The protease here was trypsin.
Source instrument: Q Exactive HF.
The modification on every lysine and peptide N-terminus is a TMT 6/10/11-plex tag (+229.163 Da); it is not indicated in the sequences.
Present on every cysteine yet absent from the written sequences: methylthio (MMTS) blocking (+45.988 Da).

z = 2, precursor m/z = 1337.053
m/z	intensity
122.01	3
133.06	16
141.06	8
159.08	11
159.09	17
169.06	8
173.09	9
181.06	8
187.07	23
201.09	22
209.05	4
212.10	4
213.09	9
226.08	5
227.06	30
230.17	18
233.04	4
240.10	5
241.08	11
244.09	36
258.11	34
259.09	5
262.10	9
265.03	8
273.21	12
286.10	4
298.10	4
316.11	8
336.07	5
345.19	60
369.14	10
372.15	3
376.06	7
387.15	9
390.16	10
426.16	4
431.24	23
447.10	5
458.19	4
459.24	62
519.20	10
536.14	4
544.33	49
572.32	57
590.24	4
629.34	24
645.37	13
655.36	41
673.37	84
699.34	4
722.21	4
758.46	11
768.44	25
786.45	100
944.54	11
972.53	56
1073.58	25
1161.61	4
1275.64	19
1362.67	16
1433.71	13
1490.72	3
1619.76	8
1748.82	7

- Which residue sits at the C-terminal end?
  That is asparagine (N).

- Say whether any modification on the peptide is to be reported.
  Modifications to report: none.

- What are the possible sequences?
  {"DNLTLWTSDSAGEECDAAEGAEN": "99%"}

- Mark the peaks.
  - y1, 133.06
- internal-SA-H2O, 141.06
- internal-SA, 159.08
- Imm-W, 159.09
- internal-GE-H2O, 169.06
- internal-AE-CO, 173.09
- internal-GE, 187.07
- internal-AE, 201.09
- cleaved tag, 230.17
- internal-AGE-H2O, 240.10
- internal-EE-H2O, 241.08
- y2-H2O, 244.09
- internal-AGE, 258.11
- internal-EE, 259.09
- y2, 262.10
- internal-CD, 265.03
- y3-NH3, 316.11
- internal-CDA, 336.07
- b1, 345.19
- y4-H2O, 372.15
- internal-AGEE, 387.15
- y4, 390.16
- a2, 431.24
- b2, 459.24
- y5, 519.20
- a3, 544.33
- b3, 572.32
- y6, 590.24
- a4, 645.37
- b4-H2O, 655.36
- b4, 673.37
- a5, 758.46
- b5-H2O, 768.44
- b5, 786.45
- a6, 944.54
- b6, 972.53
- b7, 1073.58
- b9, 1275.64
- b10, 1362.67
- b11, 1433.71
- b12, 1490.72
- b13, 1619.76

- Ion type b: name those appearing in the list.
  b1, b2, b3, b4, b5, b6, b7, b9, b10, b11, b12 and b13.

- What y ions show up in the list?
  y1, y2, y4, y5 and y6.

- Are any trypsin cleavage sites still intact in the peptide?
  No, none.

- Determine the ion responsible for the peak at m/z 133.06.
  The signal at m/z 133.06 corresponds to y1, namely the last residue (N), charge 1+.